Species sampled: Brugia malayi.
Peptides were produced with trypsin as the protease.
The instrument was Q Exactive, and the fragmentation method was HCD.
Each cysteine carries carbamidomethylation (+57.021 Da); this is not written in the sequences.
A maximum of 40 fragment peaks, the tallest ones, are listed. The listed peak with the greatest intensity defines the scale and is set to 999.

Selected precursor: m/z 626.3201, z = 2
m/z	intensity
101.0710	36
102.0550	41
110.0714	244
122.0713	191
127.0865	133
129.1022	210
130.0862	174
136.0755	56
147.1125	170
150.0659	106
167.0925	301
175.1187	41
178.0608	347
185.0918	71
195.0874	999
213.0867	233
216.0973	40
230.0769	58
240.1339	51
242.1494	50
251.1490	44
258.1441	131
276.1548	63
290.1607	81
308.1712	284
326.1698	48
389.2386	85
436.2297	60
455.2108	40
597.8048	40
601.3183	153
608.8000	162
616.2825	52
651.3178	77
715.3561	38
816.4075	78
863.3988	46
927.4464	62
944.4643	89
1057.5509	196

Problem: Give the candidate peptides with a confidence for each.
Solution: GHLQTNPDLEK
Confidence in the match: 0.99

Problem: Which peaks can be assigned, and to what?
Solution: 101.0710 (immonium Q), 102.0550 (immonium E), 110.0714 (immonium H), 129.1022 (y1-H2O), 130.0862 (y1-NH3), 147.1125 (y1), 167.0925 (a2), 185.0918 (int. PD-CO), 195.0874 (b2), 213.0867 (int. PD), 216.0973 (int. TN), 242.1494 (int. LQ), 251.1490 (int. HL), 258.1441 (y2-H2O), 276.1548 (y2), 290.1607 (b3-H2O), 308.1712 (b3), 326.1698 (int. PDL), 389.2386 (y3), 436.2297 (b4), 455.2108 (int. PDLE), 597.8048 (y10 2+), 601.3183 (y5), 651.3178 (b6), 715.3561 (y6), 816.4075 (y7), 863.3988 (b8), 927.4464 (y8-NH3), 944.4643 (y8), 1057.5509 (y9)